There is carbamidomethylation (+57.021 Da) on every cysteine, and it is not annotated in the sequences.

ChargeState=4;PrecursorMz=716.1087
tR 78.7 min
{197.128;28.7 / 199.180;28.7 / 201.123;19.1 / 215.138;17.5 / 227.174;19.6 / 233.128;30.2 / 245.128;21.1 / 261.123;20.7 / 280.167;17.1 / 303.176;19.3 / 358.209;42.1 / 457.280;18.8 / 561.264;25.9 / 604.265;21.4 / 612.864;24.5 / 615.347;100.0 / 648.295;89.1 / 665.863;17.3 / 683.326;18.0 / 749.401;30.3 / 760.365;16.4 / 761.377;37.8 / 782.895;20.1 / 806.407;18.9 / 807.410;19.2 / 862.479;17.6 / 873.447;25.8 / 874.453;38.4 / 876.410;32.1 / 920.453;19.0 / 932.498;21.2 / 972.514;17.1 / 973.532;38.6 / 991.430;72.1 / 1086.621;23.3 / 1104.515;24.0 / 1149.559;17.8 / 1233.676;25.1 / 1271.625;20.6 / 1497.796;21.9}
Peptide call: IIKDHLLEESTFAPYIDDLSEEQR - 90%
Calculated monoisotopic mass: 2860.4131 Da | Mass error: -2.6 ppm | Share of listed intensity explained: 39% | Observed mass: 2860.406 Da | Residues whose order the peaks leave open: K3-A13, P14-Y15, Q23-R24
Peaks accounted for: [(199.180, "a(2)"), (227.174, "b(2)"), (303.176, "y(2)"), (561.264, "y(4)"), (604.265, "internal PYIDD"), (648.295, "y(5)"), (749.401, "b(13)++"), (761.377, "y(6)"), (876.410, "y(7)"), (991.430, "y(8)"), (1104.515, "y(9)"), (1271.625, "b(22)-NH3++"), (1497.796, "b(13)")]

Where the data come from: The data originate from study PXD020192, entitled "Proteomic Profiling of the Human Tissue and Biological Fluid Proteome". Taxon: Homo sapiens. Sample details: material: medulla oblongata; clinical group: normal. The sample was digested using trypsin. Run on Q Exactive HF, fragmented with HCD.